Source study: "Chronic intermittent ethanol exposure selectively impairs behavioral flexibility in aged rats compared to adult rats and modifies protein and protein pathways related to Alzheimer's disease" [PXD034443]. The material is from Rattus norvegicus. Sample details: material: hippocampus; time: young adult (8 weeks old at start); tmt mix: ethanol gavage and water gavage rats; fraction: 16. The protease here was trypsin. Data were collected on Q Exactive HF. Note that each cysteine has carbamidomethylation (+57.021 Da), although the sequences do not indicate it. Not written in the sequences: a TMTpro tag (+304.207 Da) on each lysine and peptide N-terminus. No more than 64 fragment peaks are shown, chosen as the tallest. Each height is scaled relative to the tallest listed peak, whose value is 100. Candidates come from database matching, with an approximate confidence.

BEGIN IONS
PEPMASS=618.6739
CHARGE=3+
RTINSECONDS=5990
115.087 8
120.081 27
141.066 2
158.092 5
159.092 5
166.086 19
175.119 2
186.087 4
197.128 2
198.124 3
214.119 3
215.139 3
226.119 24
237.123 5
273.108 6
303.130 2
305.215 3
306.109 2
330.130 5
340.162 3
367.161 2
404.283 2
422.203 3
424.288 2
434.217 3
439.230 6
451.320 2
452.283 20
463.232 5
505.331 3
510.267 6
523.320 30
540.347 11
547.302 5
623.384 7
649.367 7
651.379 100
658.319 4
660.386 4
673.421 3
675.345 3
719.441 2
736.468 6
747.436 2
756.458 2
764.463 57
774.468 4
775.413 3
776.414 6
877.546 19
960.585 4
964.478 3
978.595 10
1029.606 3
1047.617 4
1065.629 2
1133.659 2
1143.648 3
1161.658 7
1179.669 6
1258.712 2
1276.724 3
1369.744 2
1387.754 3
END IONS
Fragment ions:
- Imm-F, 120.081
- int(NA-CO), 158.092
- y1, 166.086
- int(NA), 186.087
- int(LT-H2O), 197.128
- int(PQ-CO), 198.124
- int(VN), 214.119
- int(LT), 215.139
- int(PQ), 226.119
- y2, 237.123
- int(TSN), 303.130
- whole tag, 305.215
- int(NPQ), 340.162
- a1, 424.288
- int(NPQV), 439.230
- b1, 452.283
- int(PQVNA), 510.267
- b2, 523.320
- a3, 623.384
- b3, 651.379
- y6-NH3, 658.319
- y6, 675.345
- a4, 736.468
- b4-NH3, 747.436
- b4, 764.463
- b5, 877.546
- b6-H2O, 960.585
- b6, 978.595
- b7-H2O, 1047.617
- b7, 1065.629
- b8-H2O, 1161.658
- b8, 1179.669
- b9-H2O, 1258.712
- b9, 1276.724
- b10-NH3, 1387.754
Top hit: FAQILTSNPQVNAF
Posterior probability: 99%
Not ruled out: none in contention
Molecular formula: C79[13C]7H133N19[15N]2O24
Theoretical neutral mass: 1853.0008 Da
Mass error: -0.5 ppm
Share of listed intensity explained: 79%
Organism: Rattus norvegicus
Cleavage: one end was not made by the enzyme
Residues whose order the peaks leave open: Q10-N12